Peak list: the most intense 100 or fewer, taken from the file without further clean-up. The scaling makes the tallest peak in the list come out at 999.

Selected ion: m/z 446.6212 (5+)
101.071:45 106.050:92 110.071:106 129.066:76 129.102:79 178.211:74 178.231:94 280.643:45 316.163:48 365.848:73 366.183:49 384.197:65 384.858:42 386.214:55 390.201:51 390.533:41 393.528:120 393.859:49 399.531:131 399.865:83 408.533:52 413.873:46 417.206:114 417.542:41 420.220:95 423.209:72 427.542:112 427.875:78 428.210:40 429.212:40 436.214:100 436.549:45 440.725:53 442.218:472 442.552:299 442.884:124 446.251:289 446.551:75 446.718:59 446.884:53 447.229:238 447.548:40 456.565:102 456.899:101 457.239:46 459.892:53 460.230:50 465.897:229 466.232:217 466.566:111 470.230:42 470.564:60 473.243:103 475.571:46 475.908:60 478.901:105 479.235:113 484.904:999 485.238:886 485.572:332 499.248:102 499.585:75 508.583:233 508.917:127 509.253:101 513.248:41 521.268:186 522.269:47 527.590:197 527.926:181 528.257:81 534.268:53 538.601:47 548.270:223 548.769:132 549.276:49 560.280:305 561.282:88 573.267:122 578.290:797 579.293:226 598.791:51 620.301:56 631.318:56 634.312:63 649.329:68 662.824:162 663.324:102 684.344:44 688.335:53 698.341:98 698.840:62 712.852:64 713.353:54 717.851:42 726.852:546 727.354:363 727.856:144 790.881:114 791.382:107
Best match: SRAEETRAGHTAGAGAGAGTRASS
Match probability: 99%
Modified residues: none
Monoisotopic mass: 2228.0642 Da
Matched intensity: 74%
Order not shown by the fragments: R2-E5, T6-H10, R21-S23
Ion assignments: 106.050 = y1; 420.220 = y4; 521.268 = y5; 578.290 = y6; 649.329 = y7; 429.212 = y23^5; 573.267 = b5; 548.270 = b10++; 365.848 = b10+++; 598.791 = b11++; 399.531 = b11+++; 634.312 = b12++; 423.209 = b12+++; 662.824 = b13++; 442.218 = b13+++; 698.341 = b14++; 465.897 = b14+++; 726.852 = b15++; 484.904 = b15+++; 508.583 = b16+++; 790.881 = b17++; 527.590 = b17+++; 560.280 = y6-H2O; 280.643 = y6-H2O++; 631.318 = y7-H2O; 316.163 = y7-H2O++; 688.335 = y8-H2O; 717.851 = b15-H2O++; 101.071 = int. AG-CO; 129.066 = int. AG; 386.214 = int. TRAG; 110.071 = imm. H; 366.183 = b10+++ isotope; 399.865 = b11+++ isotope; 442.552 = b13+++ isotope; 442.884 = b13+++ 2nd isotope; 466.232 = b14+++ isotope; 466.566 = b14+++ 2nd isotope; 485.238 = b15+++ isotope; 485.572 = b15+++ 2nd isotope; 508.917 = b16+++ isotope; 509.253 = b16+++ 2nd isotope; 522.269 = y5 isotope; 527.926 = b17+++ isotope; 528.257 = b17+++ 2nd isotope; 548.769 = b10++ isotope; 561.282 = y6-H2O isotope; 579.293 = y6 isotope; 663.324 = b13++ isotope; 698.840 = b14++ isotope; 727.354 = b15++ isotope; 727.856 = b15++ 2nd isotope; 791.382 = b17++ isotope

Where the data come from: Organisms in this study: Hordeum vulgare subsp. vulgare and Komagataella phaffii. Digestion: none; peptides measured without protease treatment. Run on Orbitrap Fusion Lumos, fragmented with HCD.